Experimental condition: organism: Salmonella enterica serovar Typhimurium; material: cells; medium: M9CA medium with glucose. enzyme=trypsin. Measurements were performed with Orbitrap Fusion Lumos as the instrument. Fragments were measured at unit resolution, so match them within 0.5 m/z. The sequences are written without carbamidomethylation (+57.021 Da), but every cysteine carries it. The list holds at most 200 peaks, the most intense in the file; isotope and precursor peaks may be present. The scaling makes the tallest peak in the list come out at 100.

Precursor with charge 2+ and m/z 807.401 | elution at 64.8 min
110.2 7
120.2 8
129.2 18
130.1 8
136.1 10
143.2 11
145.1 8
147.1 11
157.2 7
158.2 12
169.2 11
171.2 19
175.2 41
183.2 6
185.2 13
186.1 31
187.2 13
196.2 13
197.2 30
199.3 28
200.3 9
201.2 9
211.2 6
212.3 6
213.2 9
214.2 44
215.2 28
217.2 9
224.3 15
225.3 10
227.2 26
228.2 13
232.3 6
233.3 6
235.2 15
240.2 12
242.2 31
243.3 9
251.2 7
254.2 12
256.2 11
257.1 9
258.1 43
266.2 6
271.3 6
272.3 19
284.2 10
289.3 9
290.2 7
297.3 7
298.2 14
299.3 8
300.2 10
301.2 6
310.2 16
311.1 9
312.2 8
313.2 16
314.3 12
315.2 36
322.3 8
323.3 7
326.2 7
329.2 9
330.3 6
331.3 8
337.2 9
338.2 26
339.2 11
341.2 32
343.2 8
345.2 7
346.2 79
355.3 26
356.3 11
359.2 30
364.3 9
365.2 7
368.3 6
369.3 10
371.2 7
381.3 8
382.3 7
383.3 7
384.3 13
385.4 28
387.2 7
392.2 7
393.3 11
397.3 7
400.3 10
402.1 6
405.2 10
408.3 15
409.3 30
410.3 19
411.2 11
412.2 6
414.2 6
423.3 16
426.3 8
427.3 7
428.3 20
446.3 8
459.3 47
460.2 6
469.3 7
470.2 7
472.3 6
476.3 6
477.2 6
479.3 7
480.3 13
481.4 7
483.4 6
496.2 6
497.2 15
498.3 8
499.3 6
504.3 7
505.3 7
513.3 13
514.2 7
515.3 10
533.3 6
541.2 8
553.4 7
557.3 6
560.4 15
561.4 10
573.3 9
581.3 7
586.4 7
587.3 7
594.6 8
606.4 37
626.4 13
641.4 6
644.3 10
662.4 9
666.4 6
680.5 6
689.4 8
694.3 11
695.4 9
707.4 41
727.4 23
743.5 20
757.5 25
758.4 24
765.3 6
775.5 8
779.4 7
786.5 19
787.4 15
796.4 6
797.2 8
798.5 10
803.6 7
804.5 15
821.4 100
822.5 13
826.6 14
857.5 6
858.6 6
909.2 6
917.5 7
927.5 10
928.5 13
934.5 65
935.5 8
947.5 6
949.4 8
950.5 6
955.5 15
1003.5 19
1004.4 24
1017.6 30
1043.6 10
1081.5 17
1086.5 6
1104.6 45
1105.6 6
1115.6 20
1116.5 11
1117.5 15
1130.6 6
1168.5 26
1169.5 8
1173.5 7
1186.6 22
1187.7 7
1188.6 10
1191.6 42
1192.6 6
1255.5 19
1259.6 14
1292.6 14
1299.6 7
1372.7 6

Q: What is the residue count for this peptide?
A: Length: 15 residues.

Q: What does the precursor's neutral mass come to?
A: First m/z − 1.00728, then × 2: 1612.787 Da.

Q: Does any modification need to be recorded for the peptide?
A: Yes. Mods: oxidation on M7.

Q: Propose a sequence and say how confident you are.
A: SGLTSSM[+15.9949]INTFLGNR (prob. 99%)

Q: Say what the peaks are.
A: immonium F (120.2), b2 (145.1), y1 (175.2), b3-H2O (240.2), b3 (258.1), y2 (289.3), a4 (331.3), b4-H2O (341.2), y3 (346.2), b4 (359.2), b5-H2O (428.3), b5 (446.3), y4 (459.3), y4 13C (460.2), b6-H2O (515.3), b6 (533.3), y5 (606.4), y6-H2O (689.4), y6 (707.4), precursor-H2O++ (798.5), y7 (821.4), y7 13C (822.5), y8-NH3 (917.5), y8 (934.5), y8 13C (935.5), y9 (1081.5), y10 (1168.5), y10 13C (1169.5), y11 (1255.5)

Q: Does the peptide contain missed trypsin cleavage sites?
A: It has none.

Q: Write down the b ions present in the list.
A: b2, b3, b4, b5 and b6.

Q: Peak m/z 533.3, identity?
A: m/z 533.3 represents b6, namely the first 6 residues (SGLTSS), charge 1+.